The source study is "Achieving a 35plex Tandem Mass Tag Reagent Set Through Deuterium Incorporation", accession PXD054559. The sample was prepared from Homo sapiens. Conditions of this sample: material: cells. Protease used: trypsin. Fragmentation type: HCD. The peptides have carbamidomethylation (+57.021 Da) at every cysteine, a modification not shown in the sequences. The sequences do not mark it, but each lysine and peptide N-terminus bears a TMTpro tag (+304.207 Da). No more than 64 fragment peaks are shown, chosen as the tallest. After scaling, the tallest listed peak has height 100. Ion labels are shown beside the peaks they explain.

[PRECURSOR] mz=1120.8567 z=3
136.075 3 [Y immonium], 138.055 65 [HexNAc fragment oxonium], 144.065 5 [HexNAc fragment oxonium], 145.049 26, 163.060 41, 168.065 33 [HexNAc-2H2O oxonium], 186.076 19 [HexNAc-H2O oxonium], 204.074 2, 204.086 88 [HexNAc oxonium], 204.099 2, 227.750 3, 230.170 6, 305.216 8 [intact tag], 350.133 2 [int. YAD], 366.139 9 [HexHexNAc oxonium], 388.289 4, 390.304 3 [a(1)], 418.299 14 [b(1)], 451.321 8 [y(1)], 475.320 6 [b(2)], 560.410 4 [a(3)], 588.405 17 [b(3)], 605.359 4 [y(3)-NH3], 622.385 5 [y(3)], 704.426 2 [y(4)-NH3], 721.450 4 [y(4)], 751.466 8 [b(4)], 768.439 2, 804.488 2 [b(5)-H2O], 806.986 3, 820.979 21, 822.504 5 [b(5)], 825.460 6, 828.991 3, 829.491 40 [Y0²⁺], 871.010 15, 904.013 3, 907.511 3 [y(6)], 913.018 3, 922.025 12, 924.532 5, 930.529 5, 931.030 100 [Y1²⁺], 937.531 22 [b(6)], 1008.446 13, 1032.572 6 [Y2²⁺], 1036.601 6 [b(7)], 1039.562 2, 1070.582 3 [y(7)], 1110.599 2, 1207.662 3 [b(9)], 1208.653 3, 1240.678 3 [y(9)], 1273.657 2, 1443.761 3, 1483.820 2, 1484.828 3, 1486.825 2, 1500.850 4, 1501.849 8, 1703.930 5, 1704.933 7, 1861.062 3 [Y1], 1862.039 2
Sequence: LGIYADVGN[+1702.5813]K, 0.90
Backbone bonds with an ion: 8 of 9 | Source protein: Alpha-galactosidase A (GLA, P06280) | Location: 131-140 | Species: Homo sapiens | Order not shown by the fragments: G8-N9